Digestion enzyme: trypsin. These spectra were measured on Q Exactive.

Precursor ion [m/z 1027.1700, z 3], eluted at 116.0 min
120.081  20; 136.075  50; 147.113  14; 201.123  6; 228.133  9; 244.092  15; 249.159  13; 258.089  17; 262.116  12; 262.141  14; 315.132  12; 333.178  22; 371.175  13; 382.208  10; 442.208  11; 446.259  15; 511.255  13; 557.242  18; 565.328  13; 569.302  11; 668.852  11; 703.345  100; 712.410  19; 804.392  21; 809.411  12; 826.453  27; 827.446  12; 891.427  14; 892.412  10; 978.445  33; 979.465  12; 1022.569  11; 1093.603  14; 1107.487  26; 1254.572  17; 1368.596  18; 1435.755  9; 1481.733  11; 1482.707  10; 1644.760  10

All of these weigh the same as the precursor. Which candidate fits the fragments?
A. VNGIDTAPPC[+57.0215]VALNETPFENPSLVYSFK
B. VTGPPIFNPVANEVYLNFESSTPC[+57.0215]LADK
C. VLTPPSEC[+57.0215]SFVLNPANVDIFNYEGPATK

Answer: B

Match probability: 0.99
Peak annotations: y6 = 703.345; Y immonium = 136.075; y9 = 978.445; b8 = 826.453; y10 = 1107.487; y3 = 333.178; y7 = 804.392; F immonium = 120.081; b7 = 712.410; y12 = 1368.596; internal-PC[+57.0215]LAD = 557.242; internal-PC[+57.0215] = 258.089; y11 = 1254.572; y4 = 446.259; internal-NE = 244.092; y8 = 891.427; b11 = 1093.603; y1 = 147.113; y2 = 262.141; b6 = 565.328; internal-PVANE = 511.255; internal-PC[+57.0215]L = 371.175; b8-NH3 = 809.411; internal-FN = 262.116; internal-ANE = 315.132; y27-H2O++ = 1481.733; b10 = 1022.569; internal-NPVA = 382.208; y14 = 1644.760; b14 = 1435.755; internal-LN = 228.133; b2 = 201.123